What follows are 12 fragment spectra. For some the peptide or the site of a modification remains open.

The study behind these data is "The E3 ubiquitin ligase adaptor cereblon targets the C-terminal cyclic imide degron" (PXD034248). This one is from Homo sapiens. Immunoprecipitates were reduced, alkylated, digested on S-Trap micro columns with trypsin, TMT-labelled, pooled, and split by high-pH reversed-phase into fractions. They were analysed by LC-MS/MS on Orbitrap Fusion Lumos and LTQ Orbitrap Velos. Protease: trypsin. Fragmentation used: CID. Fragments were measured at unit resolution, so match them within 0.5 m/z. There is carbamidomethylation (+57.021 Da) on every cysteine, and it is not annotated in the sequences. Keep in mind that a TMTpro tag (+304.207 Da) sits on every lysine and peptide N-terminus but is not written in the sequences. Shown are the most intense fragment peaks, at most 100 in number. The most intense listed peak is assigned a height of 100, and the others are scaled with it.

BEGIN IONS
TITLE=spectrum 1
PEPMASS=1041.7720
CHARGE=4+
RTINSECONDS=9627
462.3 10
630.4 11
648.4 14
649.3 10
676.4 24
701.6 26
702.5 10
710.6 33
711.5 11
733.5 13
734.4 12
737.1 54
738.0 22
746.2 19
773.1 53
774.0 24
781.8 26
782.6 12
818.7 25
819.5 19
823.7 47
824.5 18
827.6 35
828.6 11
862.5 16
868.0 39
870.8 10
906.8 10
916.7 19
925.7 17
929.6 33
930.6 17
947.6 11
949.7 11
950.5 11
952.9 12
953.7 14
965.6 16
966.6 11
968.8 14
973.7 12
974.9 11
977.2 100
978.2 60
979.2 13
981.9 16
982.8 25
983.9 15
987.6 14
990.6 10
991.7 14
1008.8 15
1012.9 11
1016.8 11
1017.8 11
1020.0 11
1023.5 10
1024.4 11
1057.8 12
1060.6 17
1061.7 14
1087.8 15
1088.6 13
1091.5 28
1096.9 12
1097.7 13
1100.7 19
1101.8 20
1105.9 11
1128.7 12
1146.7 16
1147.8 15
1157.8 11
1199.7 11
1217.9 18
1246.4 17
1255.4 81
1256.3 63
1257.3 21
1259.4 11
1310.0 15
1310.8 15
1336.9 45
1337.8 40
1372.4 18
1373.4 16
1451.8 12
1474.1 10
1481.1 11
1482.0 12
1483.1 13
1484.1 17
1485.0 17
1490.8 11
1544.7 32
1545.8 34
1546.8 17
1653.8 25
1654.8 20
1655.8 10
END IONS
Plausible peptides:
* SNGLGPVMSGNTAYPVISCPPLTPDWGVQDVWSSLR selected as M+2: 0.70
* SNGLGPVMSGN(deam)TAYPVISCPPLTPDWGVQDVWSSLR selected as M+1: 0.10
* SN(deam)GLGPVMSGNTAYPVISCPPLTPDWGVQDVWSSLR selected as M+1: 0.05
A deamidated peptide is hard to tell from a heavier isotope of the unmodified one.
Fragment ions for the first candidate:
y(4)	462.3
y(5)	648.4
b(4)	676.4
b(12) 2+	710.6
b(5)	733.5
y(13) 2+	773.1
y(14) 2+	823.7
b(14) 2+	827.6
y(7)	862.5
b(7)	929.6
b(7) 13C	930.6
y(17) 2+	977.2
y(8)	990.6
b(8)	1060.6
b(8) 13C	1061.7
y(19) 2+	1100.7
y(10)	1146.7
y(22) 2+	1255.4
b(22) 2+	1259.4
b(23) 2+	1310.0
y(23) 2+	1336.9
y(24) 2+	1372.4
b(13)	1490.8
y(13)	1544.7
y(13) 13C	1545.8
b(14)	1653.8
b(14) 13C	1654.8

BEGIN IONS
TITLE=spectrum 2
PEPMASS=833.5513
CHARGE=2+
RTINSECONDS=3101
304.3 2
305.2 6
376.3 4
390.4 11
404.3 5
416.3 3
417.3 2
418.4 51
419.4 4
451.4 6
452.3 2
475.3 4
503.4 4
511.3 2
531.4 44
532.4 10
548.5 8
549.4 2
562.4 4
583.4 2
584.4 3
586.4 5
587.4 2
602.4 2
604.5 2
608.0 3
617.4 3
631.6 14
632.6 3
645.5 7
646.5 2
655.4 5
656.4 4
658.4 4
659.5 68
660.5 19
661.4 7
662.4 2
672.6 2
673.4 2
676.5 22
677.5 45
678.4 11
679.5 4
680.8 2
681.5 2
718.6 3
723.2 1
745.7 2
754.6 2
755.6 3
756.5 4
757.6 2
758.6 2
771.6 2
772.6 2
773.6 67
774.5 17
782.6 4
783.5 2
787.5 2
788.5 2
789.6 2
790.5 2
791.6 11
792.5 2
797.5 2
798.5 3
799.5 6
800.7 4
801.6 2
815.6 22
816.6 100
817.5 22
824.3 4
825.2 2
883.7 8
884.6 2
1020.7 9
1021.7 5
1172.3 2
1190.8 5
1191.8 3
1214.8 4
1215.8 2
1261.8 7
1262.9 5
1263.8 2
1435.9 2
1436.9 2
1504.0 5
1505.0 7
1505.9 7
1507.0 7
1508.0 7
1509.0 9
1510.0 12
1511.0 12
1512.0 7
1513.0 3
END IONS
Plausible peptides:
* VAGIHKK selected as M+1: 0.75
Fragment ions:
a(1)	376.3
b(1)	404.3
y(1)	451.4
y(1) 13C	452.3
b(2)	475.3
a(4)	617.4
y(6) 2+	631.6
b(4)	645.5
b(4) 13C	646.5
b(5)	782.6
b(5) 13C	783.5
y(2)	883.7
y(2) 13C	884.6
y(3)	1020.7
y(3) 13C	1021.7
y(5)	1190.8
y(5) 13C	1191.8
b(6)	1214.8
b(6) 13C	1215.8
y(6)	1261.8
y(6) 13C	1262.9

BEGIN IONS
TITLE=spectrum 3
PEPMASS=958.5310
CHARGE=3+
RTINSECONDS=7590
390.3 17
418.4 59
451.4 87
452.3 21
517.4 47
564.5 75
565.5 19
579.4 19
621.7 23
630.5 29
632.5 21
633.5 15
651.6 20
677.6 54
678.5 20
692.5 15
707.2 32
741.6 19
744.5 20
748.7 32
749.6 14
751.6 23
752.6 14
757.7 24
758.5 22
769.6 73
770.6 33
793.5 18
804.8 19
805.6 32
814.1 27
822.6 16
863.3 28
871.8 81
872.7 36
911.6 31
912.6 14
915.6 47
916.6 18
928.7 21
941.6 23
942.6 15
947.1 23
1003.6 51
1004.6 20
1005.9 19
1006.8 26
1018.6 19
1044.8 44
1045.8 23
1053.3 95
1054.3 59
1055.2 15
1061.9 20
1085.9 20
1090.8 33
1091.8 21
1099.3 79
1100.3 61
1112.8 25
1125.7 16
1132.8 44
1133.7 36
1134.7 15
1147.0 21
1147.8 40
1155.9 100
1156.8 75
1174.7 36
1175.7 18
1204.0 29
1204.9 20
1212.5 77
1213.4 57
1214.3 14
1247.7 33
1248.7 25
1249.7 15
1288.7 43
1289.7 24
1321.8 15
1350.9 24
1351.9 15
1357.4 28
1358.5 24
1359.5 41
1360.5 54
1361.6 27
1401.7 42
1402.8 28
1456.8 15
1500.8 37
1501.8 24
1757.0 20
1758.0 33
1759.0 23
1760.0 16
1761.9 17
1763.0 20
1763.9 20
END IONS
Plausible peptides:
* IITHPNFNGNTLDND(-h2o)IMLIK: 0.80
Fragment ions:
a(1)	390.3
b(1)	418.4
y(1)	451.4
y(1) 13C	452.3
y(2)	564.5
y(2) 13C	565.5
b(8) 2+	621.7
b(3)	632.5
y(3)	677.6
y(3) 13C	678.5
b(10) 2+	707.2
a(4)	741.6
b(4)-H2O	751.6
b(4)-H2O 13C	752.6
b(11) 2+	757.7
b(4)	769.6
b(4) 13C	770.6
b(12) 2+	814.1
b(13) 2+	871.8
b(14) 2+	928.7
y(6)	1018.6
y(16) 2+	1053.3
b(17) 2+	1099.3
y(17)-H2O 2+	1112.8
y(7)	1132.8
y(7) 13C	1133.7
b(18) 2+	1155.9
b(19) 2+	1212.5
y(8)	1247.7
y(8) 13C	1248.7

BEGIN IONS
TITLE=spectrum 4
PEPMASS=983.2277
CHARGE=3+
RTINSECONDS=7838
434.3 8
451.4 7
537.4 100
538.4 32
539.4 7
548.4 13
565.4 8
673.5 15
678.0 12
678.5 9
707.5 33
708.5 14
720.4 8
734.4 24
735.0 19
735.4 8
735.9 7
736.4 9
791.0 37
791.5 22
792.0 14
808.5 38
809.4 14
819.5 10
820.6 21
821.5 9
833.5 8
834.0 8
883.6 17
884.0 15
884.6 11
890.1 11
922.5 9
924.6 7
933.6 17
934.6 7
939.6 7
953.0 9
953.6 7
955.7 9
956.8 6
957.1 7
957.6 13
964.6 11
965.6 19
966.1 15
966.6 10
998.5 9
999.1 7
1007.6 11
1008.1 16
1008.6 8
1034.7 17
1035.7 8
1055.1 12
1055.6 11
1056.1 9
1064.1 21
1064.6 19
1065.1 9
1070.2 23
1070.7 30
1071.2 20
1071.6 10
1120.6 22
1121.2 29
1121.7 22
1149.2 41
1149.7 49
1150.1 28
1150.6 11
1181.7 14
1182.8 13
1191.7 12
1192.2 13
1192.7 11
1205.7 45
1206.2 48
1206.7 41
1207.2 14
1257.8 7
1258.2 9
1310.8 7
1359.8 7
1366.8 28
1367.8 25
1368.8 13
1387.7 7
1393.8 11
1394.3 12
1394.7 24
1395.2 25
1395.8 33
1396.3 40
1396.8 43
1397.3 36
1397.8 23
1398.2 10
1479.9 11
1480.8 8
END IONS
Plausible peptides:
* EMAGDNKLLGQFTLIGIPPAPR selected as M+1: 0.50
* EMAGDNKLLGQ(deam)FTLIGIPPAPR: 0.35
A deamidated peptide is hard to tell from a heavier isotope of the unmodified one.
Fragment ions for the first candidate:
b(1)	434.3
y(5)	537.4
y(5) 13C	538.4
b(2)	565.4
b(7) 2+	678.0
y(7)	707.5
y(7) 13C	708.5
b(8) 2+	734.4
b(9) 2+	791.0
b(5)	808.5
b(5) 13C	809.4
b(10) 2+	819.5
y(8)	820.6
y(8) 13C	821.5
b(11) 2+	883.6
b(6)	922.5
y(9)	933.6
y(9) 13C	934.6
b(12) 2+	957.1
b(13) 2+	1007.6
y(10)	1034.7
y(10) 13C	1035.7
b(14) 2+	1064.1
y(17) 2+	1070.2
b(15) 2+	1120.6
b(16) 2+	1149.2
y(11)	1181.7
y(11) 13C	1182.8
y(20) 2+	1191.7
b(17) 2+	1205.7
y(13)	1366.8
y(13) 13C	1367.8
y(14)	1479.9
y(14) 13C	1480.8

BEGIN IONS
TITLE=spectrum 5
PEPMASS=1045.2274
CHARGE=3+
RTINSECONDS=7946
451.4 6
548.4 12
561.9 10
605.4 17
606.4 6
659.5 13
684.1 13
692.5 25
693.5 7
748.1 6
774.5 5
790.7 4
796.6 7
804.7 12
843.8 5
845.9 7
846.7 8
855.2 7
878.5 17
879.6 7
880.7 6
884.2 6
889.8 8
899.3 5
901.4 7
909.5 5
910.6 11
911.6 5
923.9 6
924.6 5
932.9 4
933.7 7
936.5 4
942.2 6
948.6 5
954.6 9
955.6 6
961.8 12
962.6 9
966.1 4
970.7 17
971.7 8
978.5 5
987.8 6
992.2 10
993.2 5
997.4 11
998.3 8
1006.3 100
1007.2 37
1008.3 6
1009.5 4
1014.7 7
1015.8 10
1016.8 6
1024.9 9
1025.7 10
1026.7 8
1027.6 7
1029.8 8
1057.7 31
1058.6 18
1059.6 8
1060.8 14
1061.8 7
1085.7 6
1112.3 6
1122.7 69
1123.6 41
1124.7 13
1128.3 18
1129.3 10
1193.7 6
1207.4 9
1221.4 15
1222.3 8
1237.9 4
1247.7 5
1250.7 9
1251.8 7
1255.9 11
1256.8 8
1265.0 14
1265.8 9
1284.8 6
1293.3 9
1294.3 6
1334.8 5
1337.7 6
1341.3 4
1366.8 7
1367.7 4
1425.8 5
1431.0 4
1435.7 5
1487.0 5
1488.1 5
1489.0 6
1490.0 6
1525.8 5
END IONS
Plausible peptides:
* QLLHNFPPDQLTSSGAPFWSGPK selected as M+1: 0.85
Fragment ions:
y(1)	451.4
y(2)	548.4
y(7) 2+	561.9
y(3)	605.4
y(3) 13C	606.4
b(3)	659.5
b(9) 2+	684.1
y(4)	692.5
y(4) 13C	693.5
b(4)	796.6
b(11) 2+	804.7
y(5)	878.5
y(5) 13C	879.6
y(14) 2+	884.2
b(5)	910.6
b(5) 13C	911.6
b(15)-H2O 2+	961.8
b(15) 2+	970.7
b(16) 2+	1006.3
y(6)	1025.7
y(6) 13C	1026.7
b(6)	1057.7
b(6) 13C	1058.6
y(18) 2+	1112.3
y(7)	1122.7
y(7) 13C	1123.6
b(18) 2+	1128.3
y(8)	1193.7
b(19) 2+	1221.4
y(20) 2+	1237.9
y(9)	1250.7
b(20)-H2O 2+	1255.9
b(20) 2+	1265.0
b(21) 2+	1293.3
y(10)	1337.7
b(9)	1366.8
b(9) 13C	1367.7
y(12)	1525.8

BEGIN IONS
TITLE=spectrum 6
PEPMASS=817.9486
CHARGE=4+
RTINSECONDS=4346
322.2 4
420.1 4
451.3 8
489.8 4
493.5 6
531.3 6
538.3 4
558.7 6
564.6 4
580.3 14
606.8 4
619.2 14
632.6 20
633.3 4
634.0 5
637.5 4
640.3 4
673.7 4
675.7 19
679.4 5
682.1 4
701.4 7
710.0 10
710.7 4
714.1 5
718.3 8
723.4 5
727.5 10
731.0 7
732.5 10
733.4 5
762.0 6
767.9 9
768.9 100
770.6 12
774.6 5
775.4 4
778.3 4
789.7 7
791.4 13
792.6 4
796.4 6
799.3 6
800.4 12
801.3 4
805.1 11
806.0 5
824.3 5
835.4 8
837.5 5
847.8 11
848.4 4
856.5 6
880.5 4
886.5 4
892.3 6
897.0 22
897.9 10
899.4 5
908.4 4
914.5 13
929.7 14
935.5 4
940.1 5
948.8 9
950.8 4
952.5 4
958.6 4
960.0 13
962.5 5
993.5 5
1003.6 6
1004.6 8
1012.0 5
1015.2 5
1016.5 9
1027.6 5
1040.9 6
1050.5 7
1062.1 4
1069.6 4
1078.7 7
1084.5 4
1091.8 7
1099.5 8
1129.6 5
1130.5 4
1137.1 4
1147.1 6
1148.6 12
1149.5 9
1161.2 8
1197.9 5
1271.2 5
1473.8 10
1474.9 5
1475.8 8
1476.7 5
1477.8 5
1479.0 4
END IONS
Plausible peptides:
* HLVDEPQNLIKQNCDQFEK selected as M+1: 0.95
Fragment ions:
y(1)	451.3
y(2)	580.3
b(8) 2+	619.2
b(12) 3+ or b(9) 2+	675.7
y(3)	727.5
b(10) 2+	732.5
b(15) 3+	805.1
y(4)-H2O	837.5
b(5)-H2O	880.5
b(17) 3+	897.0
b(11) 2+	948.8
y(5)-H2O	952.5
y(10) 2+	960.0
y(11) 2+	1016.5
y(13) 2+	1137.1
b(16) 2+	1271.2

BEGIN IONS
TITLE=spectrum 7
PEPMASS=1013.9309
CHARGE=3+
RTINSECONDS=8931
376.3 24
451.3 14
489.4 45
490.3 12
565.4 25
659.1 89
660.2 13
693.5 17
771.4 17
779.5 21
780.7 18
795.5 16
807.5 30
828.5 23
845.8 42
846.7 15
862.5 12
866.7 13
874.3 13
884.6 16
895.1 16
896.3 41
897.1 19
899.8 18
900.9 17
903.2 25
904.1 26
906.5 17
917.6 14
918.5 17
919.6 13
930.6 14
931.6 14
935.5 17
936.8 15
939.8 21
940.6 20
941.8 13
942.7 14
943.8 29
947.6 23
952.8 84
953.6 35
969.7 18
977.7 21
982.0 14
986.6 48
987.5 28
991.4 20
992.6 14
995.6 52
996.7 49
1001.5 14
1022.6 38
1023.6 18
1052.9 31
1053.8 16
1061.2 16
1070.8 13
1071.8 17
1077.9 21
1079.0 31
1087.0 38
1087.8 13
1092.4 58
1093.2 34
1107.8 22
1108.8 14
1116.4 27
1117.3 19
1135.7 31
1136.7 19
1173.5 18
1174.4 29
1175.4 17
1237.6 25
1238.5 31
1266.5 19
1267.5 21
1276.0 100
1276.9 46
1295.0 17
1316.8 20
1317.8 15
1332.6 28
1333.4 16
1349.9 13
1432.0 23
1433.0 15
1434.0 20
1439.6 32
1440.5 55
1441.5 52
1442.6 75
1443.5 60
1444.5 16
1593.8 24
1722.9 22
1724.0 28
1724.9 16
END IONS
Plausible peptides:
* ALPGQLKPFETLLSQNQGGK selected as M+1: 0.90
Fragment ions:
b(1)	376.3
y(1)	451.3
b(2)	489.4
b(2) 13C	490.3
y(3)	565.4
b(7) 2+	659.1
y(4)	693.5
b(5)	771.4
y(5)	807.5
b(10) 2+	845.8
b(6)	884.6
b(11) 2+	896.3
y(6)-H2O	917.6
y(6)-NH3	918.5
y(6)	935.5
b(12)-H2O 2+	943.8
b(12) 2+	952.8
y(7)	1022.6
y(7) 13C	1023.6
b(14) 2+	1052.9
b(15)-H2O 2+	1107.8
y(8)	1135.7
y(8) 13C	1136.7
b(18) 2+	1266.5
y(18) 2+	1276.0
b(19) 2+	1295.0
b(7)	1316.8
b(7) 13C	1317.8
y(19) 2+	1332.6
y(10)	1349.9
y(13)	1722.9
y(13) 13C	1724.0

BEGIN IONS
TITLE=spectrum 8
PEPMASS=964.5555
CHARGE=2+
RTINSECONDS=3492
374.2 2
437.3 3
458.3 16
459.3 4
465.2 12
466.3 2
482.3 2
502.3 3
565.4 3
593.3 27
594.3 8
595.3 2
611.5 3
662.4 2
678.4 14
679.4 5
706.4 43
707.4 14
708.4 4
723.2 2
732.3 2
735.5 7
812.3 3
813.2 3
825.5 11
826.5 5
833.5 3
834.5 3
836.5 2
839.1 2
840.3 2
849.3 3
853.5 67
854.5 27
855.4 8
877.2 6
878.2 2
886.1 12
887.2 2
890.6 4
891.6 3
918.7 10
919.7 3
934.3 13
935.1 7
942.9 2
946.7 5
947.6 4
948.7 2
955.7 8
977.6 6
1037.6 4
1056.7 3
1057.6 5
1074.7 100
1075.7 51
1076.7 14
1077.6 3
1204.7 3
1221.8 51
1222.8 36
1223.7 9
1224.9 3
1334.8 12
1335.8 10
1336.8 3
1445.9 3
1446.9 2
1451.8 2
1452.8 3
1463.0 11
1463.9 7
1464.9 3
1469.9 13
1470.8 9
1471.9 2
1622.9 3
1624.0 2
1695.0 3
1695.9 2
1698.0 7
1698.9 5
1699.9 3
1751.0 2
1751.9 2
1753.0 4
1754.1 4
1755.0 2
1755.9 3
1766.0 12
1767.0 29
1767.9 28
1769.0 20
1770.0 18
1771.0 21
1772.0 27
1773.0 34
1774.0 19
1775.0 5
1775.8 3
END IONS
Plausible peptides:
* CQIFPSKPVSR selected as M+1: 0.99
Fragment ions:
a(1)	437.3
y(4)	458.3
y(4) 13C	459.3
b(1)	465.2
b(1) 13C	466.3
a(2)	565.4
b(2)	593.3
b(2) 13C	594.3
y(8) 2+	611.5
a(3)	678.4
b(3)	706.4
b(3) 13C	707.4
a(4)	825.5
b(4)-NH3	836.5
b(4)	853.5
b(4) 13C	854.5
y(5)	890.6
y(6)	977.6
b(6)	1037.6
y(7)-H2O	1056.7
y(7)-NH3	1057.6
y(7)	1074.7
y(7) 13C	1075.7
y(8)-NH3	1204.7
y(8)	1221.8
y(8) 13C	1222.8
y(9)	1334.8
y(9) 13C	1335.8
y(10)-NH3	1445.9
y(10)-NH3 13C	1446.9
b(7)-H2O	1451.8
b(7)-NH3	1452.8
y(10)	1463.0
y(10) 13C	1463.9
b(7)	1469.9
b(7) 13C	1470.8
b(10)	1753.0
b(10) 13C	1754.1

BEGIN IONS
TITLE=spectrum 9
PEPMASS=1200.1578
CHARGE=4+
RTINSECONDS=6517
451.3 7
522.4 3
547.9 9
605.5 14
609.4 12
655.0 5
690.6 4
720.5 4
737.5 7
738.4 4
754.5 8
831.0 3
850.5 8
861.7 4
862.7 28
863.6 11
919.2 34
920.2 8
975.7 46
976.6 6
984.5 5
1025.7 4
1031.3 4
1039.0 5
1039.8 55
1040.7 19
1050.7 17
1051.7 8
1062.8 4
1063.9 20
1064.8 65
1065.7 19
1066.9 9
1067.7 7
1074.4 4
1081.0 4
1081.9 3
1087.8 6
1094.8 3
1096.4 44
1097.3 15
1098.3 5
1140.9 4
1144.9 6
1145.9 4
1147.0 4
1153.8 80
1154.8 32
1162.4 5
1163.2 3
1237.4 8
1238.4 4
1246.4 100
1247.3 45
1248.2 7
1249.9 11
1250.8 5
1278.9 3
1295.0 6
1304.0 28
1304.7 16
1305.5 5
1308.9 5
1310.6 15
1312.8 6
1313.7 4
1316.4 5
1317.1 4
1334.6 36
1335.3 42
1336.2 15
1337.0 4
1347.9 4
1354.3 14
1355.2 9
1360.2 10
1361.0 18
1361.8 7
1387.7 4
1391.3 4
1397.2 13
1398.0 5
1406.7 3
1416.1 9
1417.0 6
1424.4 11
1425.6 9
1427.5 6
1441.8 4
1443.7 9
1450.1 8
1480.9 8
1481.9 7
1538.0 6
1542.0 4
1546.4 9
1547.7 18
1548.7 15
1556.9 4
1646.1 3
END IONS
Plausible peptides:
* NQKDDVAQTDLLQIDPNFGSKEDFDSLLQSAK selected as M+1: 0.80
* NQKDDVAQTDLLQIDPN(deam)FGSKEDFDSLLQSAK: 0.10
A deamidated peptide is hard to tell from a heavier isotope of the unmodified one.
Fragment ions for the first candidate:
y(1)	451.3
y(2)	522.4
b(4) 2+	547.9
b(5) 2+	605.5
y(3)	609.4
y(4)-NH3	720.5
y(4)	737.5
y(4) 13C	738.4
y(5)	850.5
b(10) 2+	862.7
b(11) 2+	919.2
b(12) 2+	975.7
b(13) 2+	1039.8
y(7)	1050.7
y(7) 13C	1051.7
y(23) 3+	1063.9
b(4)	1094.8
b(14) 2+	1096.4
b(15) 2+	1153.8
y(17) 2+	1246.4
b(25) 3+	1249.9
y(18) 2+	1304.0
b(6)	1308.9
y(9)	1312.8
y(9) 13C	1313.7
b(28) 3+	1354.3
y(19) 2+	1360.2
y(20) 2+	1424.4
y(21) 2+	1480.9
y(11)	1556.9

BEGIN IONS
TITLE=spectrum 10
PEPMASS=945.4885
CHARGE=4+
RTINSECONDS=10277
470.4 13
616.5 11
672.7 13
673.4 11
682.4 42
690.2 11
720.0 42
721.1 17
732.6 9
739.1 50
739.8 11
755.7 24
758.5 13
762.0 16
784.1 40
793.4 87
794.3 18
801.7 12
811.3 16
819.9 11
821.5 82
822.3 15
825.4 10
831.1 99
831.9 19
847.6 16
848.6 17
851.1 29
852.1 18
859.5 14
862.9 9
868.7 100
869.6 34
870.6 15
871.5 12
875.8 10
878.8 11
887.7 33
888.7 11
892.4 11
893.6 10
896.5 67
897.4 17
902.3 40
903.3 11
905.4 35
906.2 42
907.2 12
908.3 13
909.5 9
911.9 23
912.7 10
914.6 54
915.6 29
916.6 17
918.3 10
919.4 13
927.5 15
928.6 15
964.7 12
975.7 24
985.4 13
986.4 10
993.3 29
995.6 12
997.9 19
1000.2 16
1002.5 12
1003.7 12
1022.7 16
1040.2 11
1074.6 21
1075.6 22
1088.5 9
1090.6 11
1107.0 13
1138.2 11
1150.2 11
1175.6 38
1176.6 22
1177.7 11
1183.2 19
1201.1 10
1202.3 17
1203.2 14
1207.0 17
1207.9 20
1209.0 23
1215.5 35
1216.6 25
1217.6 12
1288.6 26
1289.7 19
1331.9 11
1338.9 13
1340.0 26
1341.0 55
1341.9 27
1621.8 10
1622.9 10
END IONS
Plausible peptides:
* SKDYEFMWNPHLGYILTCPSNLGTGLR selected as M+1: 0.50
* SKDYEFMWN(deam)PHLGYILTCPSNLGTGLR: 0.25
Fragment ions for the first candidate:
b(3) 2+	470.4
y(6) or b(5) 2+	616.5
b(6) 2+	690.2
b(13) 3+	739.1
b(7) 2+	755.7
b(14) 3+	793.4
b(15) 3+	831.1
b(8) 2+	848.6
b(17) 3+	902.3
b(9) 2+	905.4
y(9)	914.6
y(9) 13C	915.6
y(18) 2+	985.4
b(11) 2+	1022.7
y(10)	1074.6
y(11)	1175.6
y(11) 13C	1176.6
y(12)	1288.6
y(12) 13C	1289.7
y(23) 2+	1338.9
y(15)	1621.8
y(15) 13C	1622.9

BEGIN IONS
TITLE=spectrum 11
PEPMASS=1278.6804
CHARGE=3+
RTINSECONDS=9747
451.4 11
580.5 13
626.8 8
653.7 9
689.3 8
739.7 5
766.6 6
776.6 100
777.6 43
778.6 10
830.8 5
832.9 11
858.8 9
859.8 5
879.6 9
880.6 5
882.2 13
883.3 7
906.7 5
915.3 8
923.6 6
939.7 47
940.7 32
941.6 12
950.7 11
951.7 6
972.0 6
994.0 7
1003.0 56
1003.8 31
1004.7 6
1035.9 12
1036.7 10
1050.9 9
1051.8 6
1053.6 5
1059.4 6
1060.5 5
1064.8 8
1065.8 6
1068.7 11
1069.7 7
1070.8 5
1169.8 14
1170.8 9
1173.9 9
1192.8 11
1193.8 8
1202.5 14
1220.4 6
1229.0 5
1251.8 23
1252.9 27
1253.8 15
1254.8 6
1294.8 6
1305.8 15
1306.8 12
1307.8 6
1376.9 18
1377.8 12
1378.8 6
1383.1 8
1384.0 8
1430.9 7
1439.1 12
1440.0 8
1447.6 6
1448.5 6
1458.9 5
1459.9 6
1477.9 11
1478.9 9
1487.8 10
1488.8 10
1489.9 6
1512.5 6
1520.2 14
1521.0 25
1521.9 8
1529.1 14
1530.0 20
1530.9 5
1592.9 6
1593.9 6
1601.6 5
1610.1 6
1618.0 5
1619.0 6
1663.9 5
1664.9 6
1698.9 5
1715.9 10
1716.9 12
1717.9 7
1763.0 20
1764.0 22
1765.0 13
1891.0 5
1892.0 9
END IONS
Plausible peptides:
* AFAGDIANQLATDAVQILGGN(deam)GFNTEYPVEK selected as M+1: 0.55
* AFAGDIAN(deam)QLATDAVQILGGNGFNTEYPVEK selected as M+1: 0.20
* AFAGDIANQ(deam)LATDAVQILGGNGFNTEYPVEK selected as M+1: 0.05
Fragment ions for the first candidate:
y(1)	451.4
y(2)	580.5
b(5)	766.6
y(4)	776.6
y(4) 13C	777.6
b(6)	879.6
b(6) 13C	880.6
b(15) 2+	882.2
y(5)	939.7
y(5) 13C	940.7
b(7)	950.7
b(7) 13C	951.7
b(17) 2+	1003.0
b(8)	1064.8
b(8) 13C	1065.8
y(6)	1068.7
y(6) 13C	1069.7
y(7)	1169.8
y(7) 13C	1170.8
b(21) 2+	1173.9
b(9)	1192.8
b(9) 13C	1193.8
b(22) 2+	1202.5
b(10)	1305.8
b(10) 13C	1306.8
b(11)	1376.9
b(11) 13C	1377.8
y(9)	1430.9
b(26)-H2O 2+	1439.1
b(12)-H2O	1459.9
b(12) or y(25) 2+	1477.9
y(10)	1487.8
y(10) 13C	1488.8
b(13)	1592.9
b(13) 13C	1593.9
b(14)	1663.9
b(14) 13C	1664.9
y(13)-H2O	1698.9
y(13)	1716.9
y(13) 13C	1717.9
b(15)	1763.0
b(15) 13C	1764.0
b(16)	1891.0

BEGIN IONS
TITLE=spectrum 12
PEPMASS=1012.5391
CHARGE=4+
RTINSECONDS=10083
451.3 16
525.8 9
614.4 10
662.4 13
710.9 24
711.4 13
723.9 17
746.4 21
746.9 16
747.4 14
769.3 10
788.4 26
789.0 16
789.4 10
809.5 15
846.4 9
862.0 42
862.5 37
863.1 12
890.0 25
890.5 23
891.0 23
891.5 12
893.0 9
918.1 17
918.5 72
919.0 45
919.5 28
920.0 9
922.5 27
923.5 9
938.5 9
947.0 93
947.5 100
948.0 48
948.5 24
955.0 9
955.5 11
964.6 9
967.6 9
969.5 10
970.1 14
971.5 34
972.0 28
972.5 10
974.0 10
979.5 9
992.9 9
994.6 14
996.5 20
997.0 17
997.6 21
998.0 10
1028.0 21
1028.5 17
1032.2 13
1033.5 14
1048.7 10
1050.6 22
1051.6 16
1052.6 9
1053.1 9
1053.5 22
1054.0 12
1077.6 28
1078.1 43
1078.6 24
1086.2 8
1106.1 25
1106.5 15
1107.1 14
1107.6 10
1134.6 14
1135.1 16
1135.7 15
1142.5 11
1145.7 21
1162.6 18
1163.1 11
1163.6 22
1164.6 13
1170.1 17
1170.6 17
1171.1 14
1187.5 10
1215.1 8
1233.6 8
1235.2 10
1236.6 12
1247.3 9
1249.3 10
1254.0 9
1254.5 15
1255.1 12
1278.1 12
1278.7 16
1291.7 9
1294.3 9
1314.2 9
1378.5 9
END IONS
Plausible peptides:
* FQSAAIGALQEASEAYLVGLFEDTNLCAIHAK selected as M+1: 0.60
* FQSAAIGALQEASEAYLVGLFEDTN(deam)LCAIHAK: 0.05
A deamidated peptide is hard to tell from a heavier isotope of the unmodified one.
Fragment ions for the first candidate:
y(1)	451.3
b(5)	809.5
y(12) 2+	862.0
y(13) 2+	918.5
b(6)	922.5
b(6) 13C	923.5
y(14) 2+	947.0
b(16) 2+	971.5
b(7)	979.5
b(17) 2+	1028.0
b(8)	1050.6
b(8) 13C	1051.6
y(16) 2+	1053.1
b(18) 2+	1077.6
b(19) 2+	1106.1
y(17) 2+	1134.6
b(20) 2+	1162.6
b(9)	1163.6
b(9) 13C	1164.6
y(18) 2+	1170.1
y(20) 2+	1278.1
b(10)	1291.7
y(22) 2+	1378.5